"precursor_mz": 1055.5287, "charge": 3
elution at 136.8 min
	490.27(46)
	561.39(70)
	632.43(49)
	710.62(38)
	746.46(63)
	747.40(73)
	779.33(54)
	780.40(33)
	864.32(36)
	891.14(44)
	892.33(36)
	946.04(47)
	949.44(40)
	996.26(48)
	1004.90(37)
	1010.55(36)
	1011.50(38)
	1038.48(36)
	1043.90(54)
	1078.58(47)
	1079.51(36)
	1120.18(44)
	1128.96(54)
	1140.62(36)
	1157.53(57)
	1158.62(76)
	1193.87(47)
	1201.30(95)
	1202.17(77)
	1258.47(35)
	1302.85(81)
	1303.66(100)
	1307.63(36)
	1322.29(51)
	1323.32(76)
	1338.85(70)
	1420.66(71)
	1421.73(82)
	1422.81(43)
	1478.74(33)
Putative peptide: (+229.16)-GTYEVGLEDNIGSNTEVFTYNAANK(+229.16) (0.99)
Modified residues: a TMT 6/10/11-plex tag on the N-terminus and a TMT 6/10/11-plex tag on K25 | Chemical formula: C133[13C]8H216N32[15N]2O48 | Mass error: -2.3 ppm | Bonds covered: 11 of 24 | Protein match: Nidogen-2 (NID2, Q14112) | Location: 461-485 | Measured neutral mass: 3163.564 Da | Order not shown by the fragments: G1-V5, G6-L7, D9-I11, G12-V17, N24-K25
Identified fragments:
490.27 → y2
561.39 → y3
632.43 → y4
746.46 → y5
779.33 → b5
780.40 → b5 13C
949.44 → b7
1004.90 → b17++
1010.55 → y7
1043.90 → y17++
1078.58 → b8
1079.51 → b8 13C
1128.96 → b19++
1157.53 → y8
1193.87 → y20++
1201.30 → b20-H2O++
1302.85 → b22++
1307.63 → b10 or y22++
1420.66 → b11

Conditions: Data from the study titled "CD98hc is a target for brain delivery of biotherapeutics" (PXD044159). The sample was taken from Homo sapiens. Proteins were subjected to digestion with trypsin. These are CID spectra acquired on Orbitrap Fusion. Fragment tolerance: 0.5 m/z.